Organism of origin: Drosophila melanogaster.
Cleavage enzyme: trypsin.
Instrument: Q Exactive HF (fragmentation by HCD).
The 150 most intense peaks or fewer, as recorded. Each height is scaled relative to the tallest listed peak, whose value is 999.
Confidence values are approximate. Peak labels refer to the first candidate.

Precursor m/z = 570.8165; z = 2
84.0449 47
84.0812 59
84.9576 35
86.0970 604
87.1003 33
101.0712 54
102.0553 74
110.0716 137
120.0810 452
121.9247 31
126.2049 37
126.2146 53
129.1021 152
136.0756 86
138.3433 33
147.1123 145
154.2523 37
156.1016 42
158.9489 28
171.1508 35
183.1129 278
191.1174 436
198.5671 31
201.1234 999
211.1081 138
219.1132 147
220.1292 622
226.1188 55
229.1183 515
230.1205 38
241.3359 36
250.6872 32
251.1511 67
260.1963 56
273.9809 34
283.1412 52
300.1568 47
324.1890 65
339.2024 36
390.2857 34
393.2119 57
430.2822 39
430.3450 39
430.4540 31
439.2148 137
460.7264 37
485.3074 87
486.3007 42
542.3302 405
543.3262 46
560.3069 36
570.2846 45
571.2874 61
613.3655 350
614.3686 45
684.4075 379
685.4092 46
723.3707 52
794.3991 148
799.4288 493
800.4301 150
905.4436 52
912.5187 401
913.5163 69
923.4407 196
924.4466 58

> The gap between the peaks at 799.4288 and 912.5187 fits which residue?
For a gap of 113.0899, the match is leucine or isoleucine (L/I), with residue mass 113.0841.

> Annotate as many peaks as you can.
147.1123,y1 +K
260.1963,y2 +L
485.3074,y4 +PQ
542.3302,y5 +G
613.3655,y6 +A
684.4075,y7 +A
799.4288,y8 +D
912.5187,y9 +L
229.1183,b2 +EV
129.1021,y1-H2O
211.1081,b2-H2O
324.1890,b3-H2O
439.2148,b4-H2O
102.0553,a1
201.1234,a2
226.1188,internal PQ
283.1412,internal GPQ
300.1568,internal LDA
339.2024,internal PQL
84.0449,imm E-H2O
84.0812,imm K-NH3
86.0970,imm L/I
101.0712,imm Q
87.1003,imm L/I isotope
230.1205,b2 isotope
614.3686,y6 isotope
685.4092,y7 isotope
800.4301,y8 isotope
913.5163,y9 isotope

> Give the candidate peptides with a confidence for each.
EVLDAAGPQLK
How sure: secure, 99%
Likely interfering peptide: AFEAYNEGLK, 2+, precursor 571.28. Ions: b2 219.1132, y5 560.3069, y6 723.3707, y7 794.3991, y8 923.4407